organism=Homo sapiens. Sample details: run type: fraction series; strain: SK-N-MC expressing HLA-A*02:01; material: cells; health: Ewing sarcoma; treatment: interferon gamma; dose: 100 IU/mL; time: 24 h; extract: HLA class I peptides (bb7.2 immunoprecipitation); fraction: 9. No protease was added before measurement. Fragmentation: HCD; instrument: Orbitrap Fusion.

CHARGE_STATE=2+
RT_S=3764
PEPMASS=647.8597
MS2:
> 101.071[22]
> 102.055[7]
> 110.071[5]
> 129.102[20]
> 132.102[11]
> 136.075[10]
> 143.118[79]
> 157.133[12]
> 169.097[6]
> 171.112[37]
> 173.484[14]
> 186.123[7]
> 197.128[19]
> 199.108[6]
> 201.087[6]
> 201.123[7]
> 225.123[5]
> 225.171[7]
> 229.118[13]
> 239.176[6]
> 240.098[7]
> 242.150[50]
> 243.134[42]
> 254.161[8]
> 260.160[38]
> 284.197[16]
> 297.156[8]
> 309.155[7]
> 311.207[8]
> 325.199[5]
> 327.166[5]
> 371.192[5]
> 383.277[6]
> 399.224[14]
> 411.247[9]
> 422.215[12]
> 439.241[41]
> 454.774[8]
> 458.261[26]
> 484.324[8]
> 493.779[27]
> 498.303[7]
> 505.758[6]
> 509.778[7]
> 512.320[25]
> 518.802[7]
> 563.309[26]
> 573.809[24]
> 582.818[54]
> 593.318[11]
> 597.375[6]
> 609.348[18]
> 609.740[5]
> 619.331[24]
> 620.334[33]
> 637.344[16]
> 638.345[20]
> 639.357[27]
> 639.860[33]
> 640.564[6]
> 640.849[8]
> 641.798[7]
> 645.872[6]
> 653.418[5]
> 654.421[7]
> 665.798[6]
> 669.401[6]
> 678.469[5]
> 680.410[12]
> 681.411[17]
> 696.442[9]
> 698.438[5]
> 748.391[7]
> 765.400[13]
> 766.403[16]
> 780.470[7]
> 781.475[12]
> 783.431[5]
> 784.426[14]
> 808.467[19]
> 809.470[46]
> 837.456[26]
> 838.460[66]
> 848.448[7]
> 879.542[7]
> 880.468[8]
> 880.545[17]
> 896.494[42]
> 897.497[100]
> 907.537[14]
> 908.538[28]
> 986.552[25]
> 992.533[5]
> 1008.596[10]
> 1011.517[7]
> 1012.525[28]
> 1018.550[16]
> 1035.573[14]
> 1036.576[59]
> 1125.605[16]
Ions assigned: y1+ at 132.10; y2+ at 260.16; y4+ at 458.26; y8+ at 896.49; y9+ at 1011.52; b2+ at 171.11; b3+ at 284.20; b4+ at 399.22; b8+ at 837.46; y2-H2O+ at 242.15; y2-NH3+ at 243.13; a2+ at 143.12; internal-PTQ-H2O at 309.16; internal-PRA at 325.20; internal-PTQ at 327.17; internal-PRAN at 439.24; internal-PRANPT at 637.34; Imm-Q at 101.07
Shortlist:
1. GIIDPRANPTQL, 99%
Mass error: +0.6 ppm | Cleavages seen: 6 of 11 | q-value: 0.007 | Organism: Homo sapiens | Observed mass: 1293.705 Da
Likely also present: RLLEPAQVQQL (2+), giving b3+ at 383.28; b4+ at 512.32; b6+ at 680.41; y7+ at 783.43; b7+ at 808.47; b8+ at 907.54